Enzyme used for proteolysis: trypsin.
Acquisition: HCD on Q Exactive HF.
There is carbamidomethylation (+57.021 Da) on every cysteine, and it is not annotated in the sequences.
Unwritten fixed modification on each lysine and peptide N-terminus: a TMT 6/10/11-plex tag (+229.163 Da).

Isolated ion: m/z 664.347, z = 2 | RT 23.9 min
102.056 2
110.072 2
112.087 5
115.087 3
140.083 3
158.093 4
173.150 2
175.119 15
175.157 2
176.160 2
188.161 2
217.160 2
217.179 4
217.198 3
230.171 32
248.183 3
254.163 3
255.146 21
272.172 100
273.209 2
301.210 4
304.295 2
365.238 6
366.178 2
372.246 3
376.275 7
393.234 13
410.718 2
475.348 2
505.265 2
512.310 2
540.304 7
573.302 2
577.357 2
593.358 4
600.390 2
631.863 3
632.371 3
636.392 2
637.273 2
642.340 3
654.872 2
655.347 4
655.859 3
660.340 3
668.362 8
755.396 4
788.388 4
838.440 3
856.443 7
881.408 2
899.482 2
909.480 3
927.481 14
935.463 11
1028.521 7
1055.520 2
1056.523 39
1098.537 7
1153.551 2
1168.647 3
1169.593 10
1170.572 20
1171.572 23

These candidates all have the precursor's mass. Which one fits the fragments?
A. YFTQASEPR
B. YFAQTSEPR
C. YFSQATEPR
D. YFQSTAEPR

The answer is D, YFQSTAEPR.

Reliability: 99%
Ion assignments:
| m/z | ion |
|---|---|
| 102.06 | E immonium |
| 112.09 | R-NH3 immonium |
| 158.09 | y1-NH3 |
| 175.12 | y1 |
| 230.17 | intact tag |
| 254.16 | y2-H2O |
| 255.15 | y2-NH3 |
| 272.17 | y2 |
| 365.24 | a1 |
| 393.23 | b1 |
| 512.31 | a2 |
| 540.30 | b2 |
| 573.30 | y5 |
| 655.35 | precursor-H2O^2 |
| 660.34 | y6 |
| 668.36 | b3 |
| 755.40 | b4 |
| 788.39 | y7 |
| 838.44 | b5-H2O |
| 856.44 | b5 |
| 899.48 | a6 |
| 927.48 | b6 |
| 935.46 | y8 |
| 1056.52 | b7 |